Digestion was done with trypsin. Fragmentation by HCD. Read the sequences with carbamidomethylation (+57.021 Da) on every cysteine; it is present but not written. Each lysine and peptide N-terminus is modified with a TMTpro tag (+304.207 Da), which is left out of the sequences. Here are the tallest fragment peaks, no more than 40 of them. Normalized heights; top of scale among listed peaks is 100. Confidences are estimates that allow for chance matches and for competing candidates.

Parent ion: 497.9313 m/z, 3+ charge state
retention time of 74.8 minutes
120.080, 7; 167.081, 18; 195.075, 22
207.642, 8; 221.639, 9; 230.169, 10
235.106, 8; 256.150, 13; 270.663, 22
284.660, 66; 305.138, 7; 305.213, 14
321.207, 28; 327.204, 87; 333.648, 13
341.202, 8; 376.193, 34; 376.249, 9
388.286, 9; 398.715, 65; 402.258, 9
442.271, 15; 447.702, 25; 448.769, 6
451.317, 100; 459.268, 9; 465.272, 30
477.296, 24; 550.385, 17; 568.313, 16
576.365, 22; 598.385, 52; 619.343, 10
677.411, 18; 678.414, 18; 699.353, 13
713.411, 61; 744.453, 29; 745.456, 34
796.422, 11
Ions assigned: Imm-F at 120.080, b1++ at 221.639, b2-H3PO4++ at 256.150, b3-H3PO4++ at 284.660, b2++ at 305.138, tag ion at 305.213, b3++ at 333.648, b4-H3PO4++ at 341.202, b5-H3PO4++ at 398.715, b1+ at 442.271, b5++ at 447.702, y1+ at 451.317, precursor-H3PO4+++ at 465.272, b3-H3PO4+ at 568.313, y2+ at 598.385, y3+ at 713.411, b5-H3PO4+ at 796.422
Peptide: HS(ph)GIDFK (very high)
Molecular formula: C52[13C]14H105N12[15N]4O20P; Monoisotopic mass: 1490.7780 Da; Mass error: -4.0 ppm; Cleavages seen: 6 of 6; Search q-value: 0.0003; Residues whose order the peaks leave open: none